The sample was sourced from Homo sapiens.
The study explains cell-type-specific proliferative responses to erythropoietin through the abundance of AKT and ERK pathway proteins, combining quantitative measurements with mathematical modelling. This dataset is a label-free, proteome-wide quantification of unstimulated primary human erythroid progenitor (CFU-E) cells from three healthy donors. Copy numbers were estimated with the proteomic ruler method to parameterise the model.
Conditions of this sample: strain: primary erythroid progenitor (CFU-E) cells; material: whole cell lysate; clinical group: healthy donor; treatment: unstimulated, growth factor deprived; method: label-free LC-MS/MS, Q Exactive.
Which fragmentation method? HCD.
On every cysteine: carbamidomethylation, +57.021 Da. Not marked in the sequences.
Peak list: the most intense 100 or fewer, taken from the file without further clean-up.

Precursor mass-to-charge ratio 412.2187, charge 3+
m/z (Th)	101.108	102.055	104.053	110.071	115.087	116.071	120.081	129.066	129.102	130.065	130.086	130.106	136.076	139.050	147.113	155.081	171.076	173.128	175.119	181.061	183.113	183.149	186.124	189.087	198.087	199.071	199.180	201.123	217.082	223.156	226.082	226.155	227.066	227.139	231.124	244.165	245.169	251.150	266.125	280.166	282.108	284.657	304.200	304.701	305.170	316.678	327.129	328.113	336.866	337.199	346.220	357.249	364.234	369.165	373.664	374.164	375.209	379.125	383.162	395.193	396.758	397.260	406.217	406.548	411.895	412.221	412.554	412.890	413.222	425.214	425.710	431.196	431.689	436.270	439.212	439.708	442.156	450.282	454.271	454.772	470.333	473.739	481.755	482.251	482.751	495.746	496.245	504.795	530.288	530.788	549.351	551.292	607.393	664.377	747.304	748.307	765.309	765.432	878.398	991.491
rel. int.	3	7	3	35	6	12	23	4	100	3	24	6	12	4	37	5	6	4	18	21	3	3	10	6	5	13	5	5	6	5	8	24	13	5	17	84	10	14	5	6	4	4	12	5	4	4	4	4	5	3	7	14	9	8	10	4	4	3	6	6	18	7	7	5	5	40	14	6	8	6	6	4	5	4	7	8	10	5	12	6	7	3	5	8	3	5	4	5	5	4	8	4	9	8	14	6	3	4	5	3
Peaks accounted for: 147.113 y1 | 244.165 y2 | 357.249 y3 | 470.333 y4 | 607.393 y5 | 304.200 y5++ | 396.758 y7++ | 454.271 y8++ | 504.795 y9++ | 336.866 y9+++ | 375.209 y10+++ | 227.066 b2 | 328.113 b3 | 765.309 b7 | 383.162 b7++ | 878.398 b8 | 439.708 b8++ | 991.491 b9 | 129.102 y1-H2O | 130.086 y1-NH3 | 226.155 y2-H2O | 227.139 y2-NH3 | 747.304 b7-H2O | 199.071 a2 | 406.217 precursor-H2O+++ | 412.221 precursor+++ | 364.234 HLL internal | 436.270 GKHL internal | 101.108 immonium K | 110.071 immonium H | 130.106 y1-H2O iso1 | 245.169 y2 iso1 | 304.701 y5++ iso1 | 337.199 y9+++ iso1 | 397.260 y7++ iso1 | 406.548 precursor-H2O+++ iso1 | 412.554 precursor+++ iso1 | 412.890 precursor+++ iso2 | 413.222 precursor+++ iso3 | 454.772 y8++ iso1 | 748.307 b7-H2O iso1
Ranked matches: {"[-17.0265]-QDTDGKHLLPK": 0.99}
Modified residues: cyclisation to pyroglutamate on the N-terminus
Molecular formula: C54H87N15O18
Share of listed intensity explained: 61%
From protein: 6-phosphogluconate dehydrogenase, decarboxylating (PGD, P52209)
Position in protein: 243-253
Species: Homo sapiens
Neutral mass: 1233.634 Da
Order not fixed by the main ion series: G5-K6